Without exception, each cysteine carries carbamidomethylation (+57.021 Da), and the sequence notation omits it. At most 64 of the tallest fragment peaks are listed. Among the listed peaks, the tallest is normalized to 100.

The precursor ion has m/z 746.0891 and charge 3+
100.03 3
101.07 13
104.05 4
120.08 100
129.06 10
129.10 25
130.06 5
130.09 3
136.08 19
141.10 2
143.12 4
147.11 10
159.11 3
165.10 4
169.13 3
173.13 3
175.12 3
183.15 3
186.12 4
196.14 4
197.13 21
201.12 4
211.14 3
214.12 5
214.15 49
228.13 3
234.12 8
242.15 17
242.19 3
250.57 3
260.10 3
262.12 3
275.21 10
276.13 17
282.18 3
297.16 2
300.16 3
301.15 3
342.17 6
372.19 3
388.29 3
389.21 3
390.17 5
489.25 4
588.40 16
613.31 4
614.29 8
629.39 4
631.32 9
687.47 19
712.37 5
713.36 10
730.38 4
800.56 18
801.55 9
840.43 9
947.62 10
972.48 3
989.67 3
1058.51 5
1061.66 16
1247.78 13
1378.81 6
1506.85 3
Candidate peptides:
1) QLFQNVQMSVNFLVSLLKK 0.70
2) QIFQNVQMSVNFLVSLLKK 0.25
Annotation (first sequence): 101.07 = a(1), 104.05 = M immonium, 120.08 = F immonium, 129.10 = y(1)-H2O, 130.09 = y(1)-NH3, 147.11 = y(1), 173.13 = internal-SL-CO, 186.12 = internal-NV-CO, 201.12 = internal-SL, 214.12 = internal-NV, 214.15 = a(2), 228.13 = internal-VQ, 234.12 = internal-NF-CO, 242.15 = b(2), 242.19 = internal-LK, 260.10 = internal-QM, 262.12 = internal-NF, 275.21 = y(2), 276.13 = internal-FQ, 342.17 = internal-QNV, 372.19 = b(3)-NH3, 388.29 = y(3), 389.21 = b(3), 588.40 = y(5), 613.31 = b(5)-H2O, 614.29 = b(5)-NH3, 631.32 = b(5), 687.47 = y(6), 712.37 = b(6)-H2O, 713.36 = b(6)-NH3, 730.38 = b(6), 800.56 = y(7), 840.43 = b(7)-H2O, 947.62 = y(8), 972.48 = b(8)-NH3, 1058.51 = b(9)-H2O, 1061.66 = y(9), 1247.78 = y(11), 1378.81 = y(12), 1506.85 = y(13)

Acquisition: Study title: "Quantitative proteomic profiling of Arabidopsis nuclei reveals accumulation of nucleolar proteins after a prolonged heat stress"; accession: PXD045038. Sample species: Arabidopsis thaliana. Recorded for this sample: strain: Col-0; material: seedling nuclei; time: 15-day-old seedlings; medium: MS medium with 1% sucrose; extract: nuclear protein extract. Proteins were proteolysed with trypsin. The instrument was Q Exactive Plus.